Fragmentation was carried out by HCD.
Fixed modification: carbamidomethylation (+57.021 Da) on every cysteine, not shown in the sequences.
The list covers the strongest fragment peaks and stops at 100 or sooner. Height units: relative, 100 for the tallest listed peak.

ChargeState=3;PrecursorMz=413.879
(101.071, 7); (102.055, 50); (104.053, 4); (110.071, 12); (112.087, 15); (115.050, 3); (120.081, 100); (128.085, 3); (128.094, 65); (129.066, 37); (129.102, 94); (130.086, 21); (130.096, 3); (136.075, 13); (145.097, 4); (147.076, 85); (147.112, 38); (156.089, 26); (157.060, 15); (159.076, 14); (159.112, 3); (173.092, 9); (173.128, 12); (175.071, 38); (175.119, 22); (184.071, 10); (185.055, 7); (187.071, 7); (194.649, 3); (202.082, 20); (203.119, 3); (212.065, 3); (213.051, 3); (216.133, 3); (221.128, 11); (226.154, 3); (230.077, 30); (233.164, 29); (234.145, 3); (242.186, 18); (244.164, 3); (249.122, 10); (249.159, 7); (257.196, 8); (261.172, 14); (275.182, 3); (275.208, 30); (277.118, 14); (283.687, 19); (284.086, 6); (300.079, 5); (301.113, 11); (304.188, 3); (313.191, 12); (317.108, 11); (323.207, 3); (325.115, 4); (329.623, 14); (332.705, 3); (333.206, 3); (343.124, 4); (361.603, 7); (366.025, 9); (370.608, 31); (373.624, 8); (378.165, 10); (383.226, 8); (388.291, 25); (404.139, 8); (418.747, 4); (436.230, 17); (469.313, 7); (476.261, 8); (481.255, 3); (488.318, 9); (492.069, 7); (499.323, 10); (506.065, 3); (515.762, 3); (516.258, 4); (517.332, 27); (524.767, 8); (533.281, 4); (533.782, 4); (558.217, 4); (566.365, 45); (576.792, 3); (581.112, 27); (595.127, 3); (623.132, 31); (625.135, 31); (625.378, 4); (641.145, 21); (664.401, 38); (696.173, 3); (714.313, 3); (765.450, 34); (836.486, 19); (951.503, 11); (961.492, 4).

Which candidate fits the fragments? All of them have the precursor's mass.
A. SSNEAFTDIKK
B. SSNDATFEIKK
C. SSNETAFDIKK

Candidate B, SSNDATFEIKK. Match counts for b and y ions: 9 for A, 17 for B and 9 for C.

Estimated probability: 0.99
Fragment ions:
  147.112 y1+
  275.208 y2+
  388.291 y3+
  194.649 y3++
  517.332 y4+
  664.401 y5+
  332.705 y5++
  765.450 y6+
  383.226 y6++
  836.486 y7+
  418.747 y7++
  951.503 y8+
  476.261 y8++
  533.281 y9++
  576.792 y10++
  175.071 b2+
  404.139 b4+
  129.102 y1-H2O+
  130.086 y1-NH3+
  257.196 y2-H2O+
  499.323 y4-H2O+
  524.767 y9-NH3++
  157.060 b2-H2O+
  558.217 b6-H2O+
  147.076 a2+
  301.113 int(NDA)
  317.108 int(SND)
  378.165 int(TFE)
  102.055 E immonium
  120.081 F immonium
  533.782 y9++ M+1